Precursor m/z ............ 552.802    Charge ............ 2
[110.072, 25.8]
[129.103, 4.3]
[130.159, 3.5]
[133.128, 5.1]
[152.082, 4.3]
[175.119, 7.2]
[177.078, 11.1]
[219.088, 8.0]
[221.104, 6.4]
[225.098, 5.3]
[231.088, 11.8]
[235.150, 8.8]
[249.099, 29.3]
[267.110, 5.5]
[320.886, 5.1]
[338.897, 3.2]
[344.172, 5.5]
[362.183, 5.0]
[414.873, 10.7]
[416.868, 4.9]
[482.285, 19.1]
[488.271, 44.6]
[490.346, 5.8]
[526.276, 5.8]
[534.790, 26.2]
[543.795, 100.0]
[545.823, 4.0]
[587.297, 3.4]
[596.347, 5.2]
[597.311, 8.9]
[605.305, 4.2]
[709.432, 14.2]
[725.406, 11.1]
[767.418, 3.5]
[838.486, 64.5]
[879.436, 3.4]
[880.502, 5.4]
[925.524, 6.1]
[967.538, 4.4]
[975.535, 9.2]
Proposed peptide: [+42.0106]-HSIKDVHAR
Certainty: 0.99
Chemical formula: C47H77N17O14
Intensity explained: 56%
Cleavages seen: 6 of 8
Precursor neutral mass: 1103.589 Da
Order not shown by the fragments: V6-A8
Peak annotations: [(110.07, "immonium H"), (152.08, "a1"), (175.12, "y1"), (249.10, "b2-H2O"), (267.11, "b2"), (362.18, "b3-H2O"), (482.29, "y4"), (543.80, "p-H2O^2"), (597.31, "y5"), (605.31, "b5-H2O"), (725.41, "y6"), (838.49, "y7"), (925.52, "y8")]

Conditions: This sample is of Homo sapiens origin. Recorded for this sample: strain: SH-SY5Y; material: cells; genotype: tetracycline-inducible TrkA expression, induced; treatment: NGF, unstimulated control (SILAC mix); method: Q Exactive, triple SILAC labelling; extract: TrkA interactome pull-down; silac time points: 0, 5, 10 min. The proteins had been digested by trypsin. Spectra were acquired by HCD fragmentation.